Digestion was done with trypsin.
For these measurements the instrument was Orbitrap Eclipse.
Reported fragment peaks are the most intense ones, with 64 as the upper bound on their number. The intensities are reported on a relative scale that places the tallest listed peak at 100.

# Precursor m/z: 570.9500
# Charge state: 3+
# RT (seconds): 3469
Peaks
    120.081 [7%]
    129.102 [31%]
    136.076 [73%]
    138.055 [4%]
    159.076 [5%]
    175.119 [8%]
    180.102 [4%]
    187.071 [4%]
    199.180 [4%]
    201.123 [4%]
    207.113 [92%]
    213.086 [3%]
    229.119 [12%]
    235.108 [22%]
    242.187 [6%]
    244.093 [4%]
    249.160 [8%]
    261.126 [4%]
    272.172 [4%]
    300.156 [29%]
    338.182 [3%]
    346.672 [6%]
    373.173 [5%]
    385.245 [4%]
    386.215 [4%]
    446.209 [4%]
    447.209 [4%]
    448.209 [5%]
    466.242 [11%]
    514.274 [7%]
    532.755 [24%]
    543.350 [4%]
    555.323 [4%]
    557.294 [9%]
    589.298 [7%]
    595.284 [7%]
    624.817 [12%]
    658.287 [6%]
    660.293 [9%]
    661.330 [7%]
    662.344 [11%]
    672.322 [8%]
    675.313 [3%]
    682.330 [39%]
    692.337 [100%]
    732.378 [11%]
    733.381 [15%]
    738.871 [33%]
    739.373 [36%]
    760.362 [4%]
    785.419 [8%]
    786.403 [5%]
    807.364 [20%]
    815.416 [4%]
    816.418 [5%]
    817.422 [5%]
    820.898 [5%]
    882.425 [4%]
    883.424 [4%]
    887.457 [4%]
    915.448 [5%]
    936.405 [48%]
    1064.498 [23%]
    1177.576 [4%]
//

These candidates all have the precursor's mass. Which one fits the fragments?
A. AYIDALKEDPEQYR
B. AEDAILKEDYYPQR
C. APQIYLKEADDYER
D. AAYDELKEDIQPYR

AYIDALKEDPEQYR, choice A. b and y ions matched to peaks: 16 for A, 1 for B, 1 for C and 2 for D.

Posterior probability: 99%
Fragment assignments: imm. Y (136.076), DA-CO internal (159.076), y1 (175.119), DA internal (187.071), ID-CO internal (201.123), a2 (207.113), DP internal (213.086), ID internal (229.119), b2 (235.108), LK internal (242.187), IDA internal (300.156), y2 (338.182), y5 2+ (346.672), KED internal (373.173), y3 (466.242), y8 2+ (532.755), y9 2+ (589.298), y4 (595.284), y10 2+ (624.817), y5-NH3 (675.313), y11 2+ (682.330), y5 (692.337), y12 2+ (738.871), y12 2+ 13C (739.373), y6 (807.364), b8-NH3 (887.457), y7 (936.405), y8 (1064.498), y9 (1177.576)
Looks chimeric with: IM(+15.99)ANPDVAM(+15.99)AFQNPR (3+, m/z 569.60): b2 (261.126), y2 (272.172), y3 (386.215), b4 (446.209), y4 (514.274), b6 (658.287), y6 (732.378)